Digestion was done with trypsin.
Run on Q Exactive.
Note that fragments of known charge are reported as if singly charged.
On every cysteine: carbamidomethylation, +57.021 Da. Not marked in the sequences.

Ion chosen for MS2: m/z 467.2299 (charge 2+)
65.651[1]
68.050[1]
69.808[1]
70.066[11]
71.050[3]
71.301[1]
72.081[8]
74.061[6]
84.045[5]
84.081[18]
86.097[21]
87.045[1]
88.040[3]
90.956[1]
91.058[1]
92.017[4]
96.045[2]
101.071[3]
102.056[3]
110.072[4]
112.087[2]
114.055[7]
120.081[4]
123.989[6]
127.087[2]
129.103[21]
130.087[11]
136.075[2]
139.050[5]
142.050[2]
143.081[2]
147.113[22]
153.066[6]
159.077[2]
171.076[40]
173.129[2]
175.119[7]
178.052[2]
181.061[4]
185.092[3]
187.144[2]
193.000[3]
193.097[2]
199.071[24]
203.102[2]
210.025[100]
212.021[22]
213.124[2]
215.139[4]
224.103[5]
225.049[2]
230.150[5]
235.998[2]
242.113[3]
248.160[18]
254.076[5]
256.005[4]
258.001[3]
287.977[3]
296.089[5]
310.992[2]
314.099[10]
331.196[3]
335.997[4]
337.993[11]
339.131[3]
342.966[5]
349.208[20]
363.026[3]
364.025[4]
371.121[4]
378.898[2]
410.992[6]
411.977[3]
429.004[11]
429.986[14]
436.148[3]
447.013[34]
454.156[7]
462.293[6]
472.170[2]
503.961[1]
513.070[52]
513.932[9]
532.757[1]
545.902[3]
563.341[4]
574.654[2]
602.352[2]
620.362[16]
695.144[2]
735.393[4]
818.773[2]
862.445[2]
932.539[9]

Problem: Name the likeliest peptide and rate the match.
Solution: (+26.02)-DGDGTITTK
Reliability: 0.85
Lower-ranked matches: another sequence or form (0.15)

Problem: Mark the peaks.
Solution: 74.061 Imm-T | 84.081 Imm-K-17 | 86.097 Imm-L/I | 88.040 Imm-D | 114.055 a1 | 129.103 y1-18 | 130.087 y1-17 | 142.050 b1 | 147.113 y1 | 171.076 a2 | 181.061 b2-18 | 199.071 b2 | 230.150 y2-18 | 248.160 y2 | 296.089 b3-18 | 314.099 b3 | 331.196 y3-18 | 349.208 y3 | 371.121 b4 | 454.156 b5-18 | 462.293 y4 | 472.170 b5 | 563.341 y5 | 602.352 y6-18 | 620.362 y6 | 735.393 y7

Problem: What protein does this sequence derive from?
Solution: Calmodulin-1 (Calm1, P0DP29), residues 23 to 31; number of other genes with the same peptide: 3.

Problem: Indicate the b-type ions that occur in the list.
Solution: b1, b2, b3, b4 and b5.

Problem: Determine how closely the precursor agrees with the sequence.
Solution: The calculated m/z is 467.2298, so the error is +0.2 ppm.